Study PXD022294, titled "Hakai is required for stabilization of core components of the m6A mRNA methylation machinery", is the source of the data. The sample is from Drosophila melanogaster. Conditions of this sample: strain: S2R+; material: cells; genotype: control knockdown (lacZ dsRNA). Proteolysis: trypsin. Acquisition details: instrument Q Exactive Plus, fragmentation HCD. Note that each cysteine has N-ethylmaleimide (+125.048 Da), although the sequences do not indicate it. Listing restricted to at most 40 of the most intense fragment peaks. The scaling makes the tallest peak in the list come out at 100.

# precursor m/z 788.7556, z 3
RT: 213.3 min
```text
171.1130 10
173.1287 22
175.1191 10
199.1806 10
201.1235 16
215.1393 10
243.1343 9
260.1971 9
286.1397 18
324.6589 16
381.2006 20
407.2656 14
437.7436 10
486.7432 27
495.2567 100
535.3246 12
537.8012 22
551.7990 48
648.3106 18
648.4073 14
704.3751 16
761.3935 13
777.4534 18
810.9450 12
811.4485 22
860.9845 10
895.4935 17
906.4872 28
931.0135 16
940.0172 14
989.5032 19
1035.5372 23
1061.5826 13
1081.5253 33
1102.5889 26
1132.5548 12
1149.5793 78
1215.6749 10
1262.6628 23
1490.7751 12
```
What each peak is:
ion	m/z
b1	171.1130
internal-EL-CO	215.1393
internal-EL	243.1343
y2	260.1971
b2	286.1397
b5++	324.6589
b6++	381.2006
y3	407.2656
b7++	437.7436
b8-NH3++	486.7432
b8++	495.2567
y4	535.3246
b9++	551.7990
b5	648.3106
y5	648.4073
internal-PQHIID	704.3751
b6	761.3935
y6	777.4534
y7	906.4872
b8	989.5032
y8	1035.5372
b9	1102.5889
y9-NH3	1132.5548
y9	1149.5793
b10	1215.6749
y10	1262.6628
y12	1490.7751
Call: [Acetyl]-KDPQHIIDIINEEELQFLK (prob. 90%)
PTMs: acetylation on the N-terminus
Formula: C107H170N26O34
Error: +3.3 ppm
Cleavages seen: 15 of 18
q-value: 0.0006